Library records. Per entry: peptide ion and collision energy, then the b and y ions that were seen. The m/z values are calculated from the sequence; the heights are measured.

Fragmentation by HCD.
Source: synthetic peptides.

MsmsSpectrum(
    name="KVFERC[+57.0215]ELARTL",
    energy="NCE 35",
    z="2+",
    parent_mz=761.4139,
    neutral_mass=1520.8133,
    peak_mz=[132.102, 228.171, 233.150, 375.239, 389.251, 460.288, 475.232, 504.282, 509.777, 531.774, 567.292, 573.372, 574.298, 645.343, 647.832, 660.383, 695.867, 697.366, 702.414, 820.413, 862.445, 949.456, 1062.540, 1133.577],
    height=[8.7, 21.3, 29.2, 8.0, 18.8, 33.9, 13.1, 6.7, 78.3, 23.0, 19.4, 64.1, 11.2, 100.0, 22.3, 28.1, 25.8, 27.3, 14.6, 8.6, 57.5, 53.0, 19.5, 28.0],
    ann=["y1", "b2", "y2", "b3", "y3", "y4", "b7^2", "b4", "y8^2", "b8^2", "b9^2", "y5", "y9^2", "b10^2", "y10^2", "b5", "b11^2", "y11^2", "y6", "b6", "y7", "b7", "b8", "b9"]
)

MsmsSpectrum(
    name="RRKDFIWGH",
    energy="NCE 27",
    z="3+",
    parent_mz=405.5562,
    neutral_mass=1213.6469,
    peak_mz=[156.077, 157.108, 213.098, 221.156, 278.669, 352.204, 399.178, 408.746, 501.785, 512.262, 530.296, 556.331, 659.330, 816.484],
    height=[100.0, 1.0, 11.1, 2.8, 40.3, 4.8, 7.9, 4.9, 9.8, 2.1, 64.0, 1.4, 7.6, 1.0],
    ann=["y1", "b2^2", "y2", "b3^2", "b4^2", "b5^2", "y3", "b6^2", "b7^2", "y4", "b8^2", "b4", "y5", "b6"]
)

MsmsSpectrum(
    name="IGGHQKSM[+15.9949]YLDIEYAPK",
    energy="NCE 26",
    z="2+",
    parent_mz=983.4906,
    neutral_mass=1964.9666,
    peak_mz=[244.166, 315.203, 478.266, 493.252, 607.309, 621.347, 720.393, 744.861, 826.393, 835.420, 861.911, 1246.589, 1345.634, 1488.715],
    height=[100.0, 22.2, 11.9, 43.4, 12.0, 21.9, 35.5, 10.0, 10.0, 10.9, 36.8, 9.4, 9.0, 8.1],
    ann=["y2", "y3", "y4", "b5", "y5", "b6", "y6", "b13^2", "b14^2", "y7", "b15^2", "b11", "y11", "b13"]
)

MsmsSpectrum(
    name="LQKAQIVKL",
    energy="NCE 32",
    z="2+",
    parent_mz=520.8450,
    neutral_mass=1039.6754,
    peak_mz=[132.102, 242.150, 260.197, 341.716, 359.265, 370.245, 391.250, 400.274, 441.282, 455.298, 464.303, 472.349, 569.341, 600.408, 671.445, 682.425, 781.493, 799.540, 909.588, 927.599],
    height=[8.4, 53.0, 84.4, 3.0, 15.7, 5.6, 1.5, 13.3, 32.2, 21.2, 21.1, 7.8, 19.9, 8.3, 37.7, 28.6, 34.2, 100.0, 1.7, 13.0],
    ann=["y1", "b2", "y2", "b6^2", "y3", "b3", "b7^2", "y7^2", "b4", "b8^2", "y8^2", "y4", "b5", "y5", "y6", "b6", "b7", "y7", "b8", "y8"]
)

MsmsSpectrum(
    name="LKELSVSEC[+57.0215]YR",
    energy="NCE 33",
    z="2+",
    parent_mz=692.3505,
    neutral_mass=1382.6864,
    peak_mz=[175.119, 242.186, 338.182, 371.229, 484.313, 498.213, 571.345, 627.255, 635.808, 670.413, 714.288, 813.356, 900.388, 1013.472, 1142.515, 1270.610],
    height=[12.1, 36.5, 2.6, 39.3, 7.2, 7.5, 2.7, 7.1, 30.9, 3.1, 41.2, 25.2, 80.7, 58.9, 100.0, 2.4],
    ann=["y1", "b2", "y2", "b3", "b4", "y3", "b5", "y4", "y10^2", "b6", "y5", "y6", "y7", "y8", "y9", "y10"]
)